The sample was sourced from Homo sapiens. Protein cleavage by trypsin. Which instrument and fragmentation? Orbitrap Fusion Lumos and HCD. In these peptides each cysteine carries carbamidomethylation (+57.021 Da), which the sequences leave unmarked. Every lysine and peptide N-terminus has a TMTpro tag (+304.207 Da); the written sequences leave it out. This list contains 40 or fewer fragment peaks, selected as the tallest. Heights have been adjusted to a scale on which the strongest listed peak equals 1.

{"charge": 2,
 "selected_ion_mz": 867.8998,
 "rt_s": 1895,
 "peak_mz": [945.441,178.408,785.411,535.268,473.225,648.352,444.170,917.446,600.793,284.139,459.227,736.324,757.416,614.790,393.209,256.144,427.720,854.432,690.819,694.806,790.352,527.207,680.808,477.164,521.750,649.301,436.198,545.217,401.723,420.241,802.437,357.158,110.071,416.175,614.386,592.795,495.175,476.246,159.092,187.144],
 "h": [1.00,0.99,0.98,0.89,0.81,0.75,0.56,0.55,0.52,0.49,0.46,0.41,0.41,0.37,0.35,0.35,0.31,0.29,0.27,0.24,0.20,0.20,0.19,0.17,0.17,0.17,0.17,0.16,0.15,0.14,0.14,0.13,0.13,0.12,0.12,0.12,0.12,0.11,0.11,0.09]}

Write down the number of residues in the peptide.
Length: 11 residues.

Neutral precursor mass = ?
Taking the proton mass 1.00728 off the m/z and then multiplying by 2 gives 1733.785 Da.

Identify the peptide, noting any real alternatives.
#1 DDLHCPWCTLN - confident, 99%

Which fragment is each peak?
ion	m/z
y6	790.352
b1	420.241
b2	535.268
b3	648.352
b4	785.411
b5	945.441
b5++	473.225
b6++	521.750
b7++	614.790
b8++	694.806
b9-H2O++	736.324
a4	757.416
a5	917.446
internal-PW-CO	256.144
internal-PW	284.139
internal-CPW	444.170
internal-PWCT	545.217
Imm-H	110.071
Imm-W	159.092

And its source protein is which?
Polycomb protein SUZ12 (SUZ12, Q15022), residues 446 to 456.